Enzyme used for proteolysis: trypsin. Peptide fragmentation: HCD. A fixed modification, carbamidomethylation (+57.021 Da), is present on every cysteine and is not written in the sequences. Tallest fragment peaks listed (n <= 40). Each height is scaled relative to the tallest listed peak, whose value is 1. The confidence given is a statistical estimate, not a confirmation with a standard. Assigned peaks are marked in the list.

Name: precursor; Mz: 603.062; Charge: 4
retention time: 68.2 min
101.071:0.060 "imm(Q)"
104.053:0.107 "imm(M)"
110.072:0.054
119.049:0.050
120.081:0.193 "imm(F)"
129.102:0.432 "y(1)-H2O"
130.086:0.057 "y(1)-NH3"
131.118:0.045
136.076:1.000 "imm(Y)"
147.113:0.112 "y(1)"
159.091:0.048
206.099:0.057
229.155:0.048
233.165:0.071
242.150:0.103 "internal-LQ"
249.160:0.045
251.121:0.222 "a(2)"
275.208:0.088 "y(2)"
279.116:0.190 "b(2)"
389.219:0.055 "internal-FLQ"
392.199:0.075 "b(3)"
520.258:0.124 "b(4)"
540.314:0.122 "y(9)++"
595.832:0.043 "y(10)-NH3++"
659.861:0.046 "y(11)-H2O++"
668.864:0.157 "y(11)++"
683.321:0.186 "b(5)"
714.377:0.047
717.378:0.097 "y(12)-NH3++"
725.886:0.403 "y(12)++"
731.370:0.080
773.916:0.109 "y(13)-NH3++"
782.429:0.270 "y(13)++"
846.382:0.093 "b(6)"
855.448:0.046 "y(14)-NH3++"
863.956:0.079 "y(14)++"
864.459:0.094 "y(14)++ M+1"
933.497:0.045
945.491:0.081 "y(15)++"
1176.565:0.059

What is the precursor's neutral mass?
Taking the proton mass 1.00728 off the m/z and then multiplying by 4 gives 2408.219 Da.

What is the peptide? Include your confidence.
MFLQYYLNEQGDRVYTLKK
Match probability: 99%

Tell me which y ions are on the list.
y1, y2, y9, y11, y12, y13, y14 and y15.

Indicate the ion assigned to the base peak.
The ion observed at m/z 136.076 is imm(Y). It represents the immonium ion of tyrosine.

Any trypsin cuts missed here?
missed=2; after R13 and K18.